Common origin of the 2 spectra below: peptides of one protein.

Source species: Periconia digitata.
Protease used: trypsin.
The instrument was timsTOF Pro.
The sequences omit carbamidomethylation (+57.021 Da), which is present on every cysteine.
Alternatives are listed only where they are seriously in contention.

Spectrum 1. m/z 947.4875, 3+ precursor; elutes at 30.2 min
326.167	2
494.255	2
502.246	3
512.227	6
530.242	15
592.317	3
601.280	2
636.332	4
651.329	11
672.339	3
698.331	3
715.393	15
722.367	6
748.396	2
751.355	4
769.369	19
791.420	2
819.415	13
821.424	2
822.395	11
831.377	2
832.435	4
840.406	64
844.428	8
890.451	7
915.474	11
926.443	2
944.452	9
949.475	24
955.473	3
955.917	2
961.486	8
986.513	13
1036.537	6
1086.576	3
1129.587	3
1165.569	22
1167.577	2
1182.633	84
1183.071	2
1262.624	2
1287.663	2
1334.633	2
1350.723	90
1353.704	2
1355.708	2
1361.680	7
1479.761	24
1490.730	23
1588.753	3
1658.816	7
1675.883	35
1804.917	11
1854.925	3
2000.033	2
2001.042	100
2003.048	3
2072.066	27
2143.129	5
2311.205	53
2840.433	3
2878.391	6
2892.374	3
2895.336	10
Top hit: VEETAPAAAPVEPVEPAPVAAEPATEAVK
ID confidence: 99%
Runners-up: none close
Fragment annotation: internal-PVE (326.167), internal-PVEPA (494.255), a5 (502.246), b5-H2O (512.227), b5 (530.242), internal-PVEPVE (651.329), b7 (698.331), y7 (715.393), b8-H2O (751.355), b8 (769.369), b9-H2O (822.395), b9 (840.406), y8 (844.428), y9 (915.474), y10 (986.513), b11 (1036.537), b12 (1165.569), y12 (1182.633), b13 (1262.624), y14 (1350.723), b14 (1361.680), y15 (1479.761), b15 (1490.730), b17 (1658.816), y17 (1675.883), y18 (1804.917), b19 (1854.925), y20 (2001.042), y21 (2072.066), y22 (2143.129), y24 (2311.205), precursor (2840.433)

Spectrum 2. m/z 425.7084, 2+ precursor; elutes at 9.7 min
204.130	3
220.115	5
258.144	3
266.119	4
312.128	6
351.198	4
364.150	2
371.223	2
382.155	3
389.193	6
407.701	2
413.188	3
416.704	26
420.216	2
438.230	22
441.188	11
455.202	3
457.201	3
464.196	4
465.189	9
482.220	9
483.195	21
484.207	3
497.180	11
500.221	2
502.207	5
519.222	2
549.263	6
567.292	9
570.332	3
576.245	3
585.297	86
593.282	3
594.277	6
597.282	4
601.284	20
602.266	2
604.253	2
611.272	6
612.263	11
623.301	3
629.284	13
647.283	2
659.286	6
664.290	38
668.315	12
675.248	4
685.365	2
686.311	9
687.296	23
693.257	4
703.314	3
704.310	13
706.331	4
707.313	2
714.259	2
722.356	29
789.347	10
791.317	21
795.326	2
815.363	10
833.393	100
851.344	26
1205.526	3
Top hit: QHFSFGK
ID confidence: 99%
Runners-up: none close
Fragment annotation: y2 (204.130), b2 (266.119), y3 (351.198), b3 (413.188), precursor-H2O++ (416.704), y4-H2O (420.216), y4 (438.230), b4-NH3 (483.195), b4 (500.221), y5-H2O (567.292), y5 (585.297), b5-H2O (629.284), b5 (647.283), b6 (704.310), y6 (722.356)

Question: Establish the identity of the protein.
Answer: PH domain-containing protein (PDIGIT_LOCUS1095, A0A9W4U303).

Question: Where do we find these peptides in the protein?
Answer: QHFSFGK (487-493), VEETAPAAAPVEPVEPAPVAAEPATEAVK (522-550).

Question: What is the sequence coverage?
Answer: 36 of 684 residues (5%).